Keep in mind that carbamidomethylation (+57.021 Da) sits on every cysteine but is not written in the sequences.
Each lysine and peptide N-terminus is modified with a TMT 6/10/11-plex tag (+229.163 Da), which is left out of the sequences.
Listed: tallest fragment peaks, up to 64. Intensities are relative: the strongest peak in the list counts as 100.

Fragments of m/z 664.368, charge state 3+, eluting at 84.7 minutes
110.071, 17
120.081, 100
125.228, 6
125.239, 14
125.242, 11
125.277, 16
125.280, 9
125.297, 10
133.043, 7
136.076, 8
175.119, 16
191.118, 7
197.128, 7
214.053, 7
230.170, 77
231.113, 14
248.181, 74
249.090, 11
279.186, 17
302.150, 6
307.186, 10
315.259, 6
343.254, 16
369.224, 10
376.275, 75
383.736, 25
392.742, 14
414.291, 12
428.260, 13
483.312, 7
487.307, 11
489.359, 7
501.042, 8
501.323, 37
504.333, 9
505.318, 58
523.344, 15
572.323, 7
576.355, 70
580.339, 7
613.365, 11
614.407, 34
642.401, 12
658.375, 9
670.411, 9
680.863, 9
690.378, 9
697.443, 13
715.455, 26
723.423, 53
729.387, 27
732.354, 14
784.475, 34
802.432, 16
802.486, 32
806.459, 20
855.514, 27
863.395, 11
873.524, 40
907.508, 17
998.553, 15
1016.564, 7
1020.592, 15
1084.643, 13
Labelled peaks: [(376.28, "y1"), (505.32, "y2"), (576.36, "y3"), (723.42, "y4"), (343.25, "b1"), (414.29, "b2"), (501.32, "b3"), (614.41, "b4"), (715.46, "b5"), (802.49, "b6"), (873.52, "b7"), (1020.59, "b8"), (487.31, "y2-H2O"), (806.46, "y5-CH4SO"), (907.51, "y6-CH4SO"), (483.31, "b3-H2O"), (697.44, "b5-H2O"), (784.48, "b6-H2O"), (855.51, "b7-H2O"), (315.26, "a1"), (249.09, "internal TM[+15.9949]"), (120.08, "F immonium"), (230.17, "cleaved tag")]
First choice: LASITSAFTM[+15.9949]FAEK (prob. 0.99)
Calculated monoisotopic mass: 1990.0851 Da; Matched intensity: 60%; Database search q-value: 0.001; Residues whose order the peaks leave open: T9-M10

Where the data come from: The sample was sourced from Gadus morhua. Juvenile male Atlantic cod were injected with the Ppar agonists WY-14,643 or GW501516 at low and high dose, or with solvent control. Liver proteomics with TMT 10-plex labelling was used to study effects on lipid metabolism. Digestion: trypsin. Data were collected with HCD fragmentation on Q Exactive.